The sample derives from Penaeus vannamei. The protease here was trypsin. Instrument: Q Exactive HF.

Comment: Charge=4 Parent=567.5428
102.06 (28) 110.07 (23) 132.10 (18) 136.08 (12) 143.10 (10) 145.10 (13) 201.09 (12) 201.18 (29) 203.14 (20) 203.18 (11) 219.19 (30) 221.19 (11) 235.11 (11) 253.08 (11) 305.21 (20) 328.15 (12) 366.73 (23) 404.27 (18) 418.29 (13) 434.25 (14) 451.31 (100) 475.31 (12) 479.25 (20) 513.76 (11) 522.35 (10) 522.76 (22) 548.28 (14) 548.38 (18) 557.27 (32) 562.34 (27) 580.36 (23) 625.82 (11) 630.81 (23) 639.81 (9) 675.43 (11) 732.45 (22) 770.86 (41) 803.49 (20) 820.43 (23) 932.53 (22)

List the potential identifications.
(+304.21)-EASLDHSSFFDFEK(+304.21)
Confidence: 99%

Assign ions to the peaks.
imm(E)	102.06
imm(H)	110.07
internal SF	235.11
b1	434.25
y1	451.31
b6^2+	479.25
b7-H2O^2+	513.76
b7^2+	522.76
b8-H2O^2+	557.27
y2-H2O	562.34
y2	580.36
b9-H2O^2+	630.81
b9^2+	639.81
b11^2+	770.86
b5	820.43

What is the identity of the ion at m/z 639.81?
At m/z 639.81: b9^2+, corresponding to the first 9 residues (EASLDHSSF), charge 2+.

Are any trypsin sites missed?
It has none.

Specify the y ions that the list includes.
y1 and y2.